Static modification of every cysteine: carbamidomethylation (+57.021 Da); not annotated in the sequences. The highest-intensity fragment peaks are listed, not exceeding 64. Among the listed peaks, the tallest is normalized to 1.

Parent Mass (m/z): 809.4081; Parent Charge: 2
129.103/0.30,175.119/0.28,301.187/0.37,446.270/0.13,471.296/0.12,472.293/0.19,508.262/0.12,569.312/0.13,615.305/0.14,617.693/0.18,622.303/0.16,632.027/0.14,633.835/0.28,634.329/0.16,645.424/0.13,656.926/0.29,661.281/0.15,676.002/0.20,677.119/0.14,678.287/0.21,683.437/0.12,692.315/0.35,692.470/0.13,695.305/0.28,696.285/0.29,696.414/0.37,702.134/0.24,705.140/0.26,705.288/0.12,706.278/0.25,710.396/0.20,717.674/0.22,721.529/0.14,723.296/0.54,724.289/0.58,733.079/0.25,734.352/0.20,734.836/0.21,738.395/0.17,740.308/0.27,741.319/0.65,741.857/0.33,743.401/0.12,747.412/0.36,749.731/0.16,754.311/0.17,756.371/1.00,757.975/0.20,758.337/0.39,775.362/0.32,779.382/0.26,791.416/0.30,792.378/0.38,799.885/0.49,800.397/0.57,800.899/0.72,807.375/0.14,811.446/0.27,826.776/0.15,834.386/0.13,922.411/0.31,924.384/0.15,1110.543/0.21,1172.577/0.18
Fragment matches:
y1 +R 175.119
y4 +SAL 446.270
y6 +HI 696.414
y7 +D 811.446
y10 +PSD 1110.543
y11++ +R 633.835
b4 508.262
b7 +PSD 807.375
b8 +D 922.411
a7 779.382
precursor-H2O++ 800.397
precursor-NH3++ 800.899
Putative IDs:
#1 VHDRPSDDHISALR, probability 0.90
Modified residues: none
Elemental formula: C67H108N24O23
Bond coverage: 6 of 13

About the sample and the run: Proteins were cut into peptides with trypsin. Note that the data were acquired on LTQ Orbitrap Elite with HCD fragmentation.